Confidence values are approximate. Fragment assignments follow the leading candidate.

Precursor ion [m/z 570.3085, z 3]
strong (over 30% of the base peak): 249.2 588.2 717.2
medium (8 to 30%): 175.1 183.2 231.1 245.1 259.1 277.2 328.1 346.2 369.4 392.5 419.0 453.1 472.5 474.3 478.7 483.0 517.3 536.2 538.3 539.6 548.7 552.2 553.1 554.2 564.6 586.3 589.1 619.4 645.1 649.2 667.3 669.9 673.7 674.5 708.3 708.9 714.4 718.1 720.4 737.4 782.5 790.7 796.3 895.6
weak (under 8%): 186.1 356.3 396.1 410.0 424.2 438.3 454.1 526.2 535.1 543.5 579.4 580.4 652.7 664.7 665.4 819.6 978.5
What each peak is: 175.1 -> y1 +R; 737.4 -> y6; 369.4 -> y6 2+; 419.0 -> y7 2+ +V; 483.0 -> y8 2+ +K; 539.6 -> y9 2+ +I; 588.2 -> y10 2+ +P; 392.5 -> y10 3+; 645.1 -> y11 2+ +N; 673.7 -> y12 2+ +G; 717.2 -> y13 2+ +S; 790.7 -> y14 2+ +F; 277.2 -> b2 +EF; 535.1 -> b5 +SGN; 720.4 -> y6-NH3; 259.1 -> b2-H2O; 346.2 -> b3-H2O; 517.3 -> b5-H2O; 249.2 -> a2; 564.6 -> parent-H2O 3+
Top candidate: EFSGNPIKVSFATRR (very high)
Formula: C76H121N23O22
Precursor mass error: -1.2 ppm
Explained intensity: 50%
Measured neutral mass: 1707.904 Da
Stretches of unproven order: S10-R14

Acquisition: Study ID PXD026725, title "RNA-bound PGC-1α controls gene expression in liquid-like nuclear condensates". Taxonomy: Mus musculus. Digestion: trypsin. Fragments were measured at unit resolution, so match them within 0.5 m/z.